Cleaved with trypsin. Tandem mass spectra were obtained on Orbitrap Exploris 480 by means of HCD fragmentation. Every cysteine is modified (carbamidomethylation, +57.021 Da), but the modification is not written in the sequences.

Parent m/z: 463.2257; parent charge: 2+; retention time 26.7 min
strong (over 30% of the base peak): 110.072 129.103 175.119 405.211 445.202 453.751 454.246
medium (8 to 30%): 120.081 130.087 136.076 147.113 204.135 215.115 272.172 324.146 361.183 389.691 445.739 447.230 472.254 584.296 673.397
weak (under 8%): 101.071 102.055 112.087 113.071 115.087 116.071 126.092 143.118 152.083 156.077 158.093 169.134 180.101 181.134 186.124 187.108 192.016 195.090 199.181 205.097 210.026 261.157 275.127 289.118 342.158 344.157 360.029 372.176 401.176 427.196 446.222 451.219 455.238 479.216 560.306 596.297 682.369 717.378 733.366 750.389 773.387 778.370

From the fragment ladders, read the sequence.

The 2+ precursor ion, m/z 463.2257, has neutral mass 924.437 Da.

From the C-terminus, the y series, with water plus one proton (19.018) as its origin:
y1 147.113: +128.095 = K
y2 204.135: +57.022 = G
y3 261.157: +57.022 = G
y5 584.296: +323.139 = a gap that could be H + W
y7 778.370: +194.074 = a gap that could be G + H
Whole peptide (MH+) minus the last y ion: 147.07 = F

b series, reading in from the N-terminus, initial value a proton (1.007):
b2 205.097: +204.090 = a gap that could be F + G
b3 342.158: +137.061 = H
b4 479.216: +137.058 = H

Between the cleavages of b 205.097 and y 778.370, by the precursor mass: 57.02 = G
Between the cleavages of b 479.216 and y 261.157, by the precursor mass: 186.08 = W

Record: peptide FGHHWGGK, matched; mass 924.435 Da, calculated.

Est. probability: 99%
Marked peaks:
147.113 y1
204.135 y2
261.157 y3
584.296 y5
361.183 y6^2
778.370 y7
389.691 y7^2
205.097 b2
342.158 b3
479.216 b4
129.103 y1-18
130.087 y1-17
186.124 y2-18
187.108 y2-17
324.146 b3-18
451.219 a4
110.072 immonium H
120.081 immonium F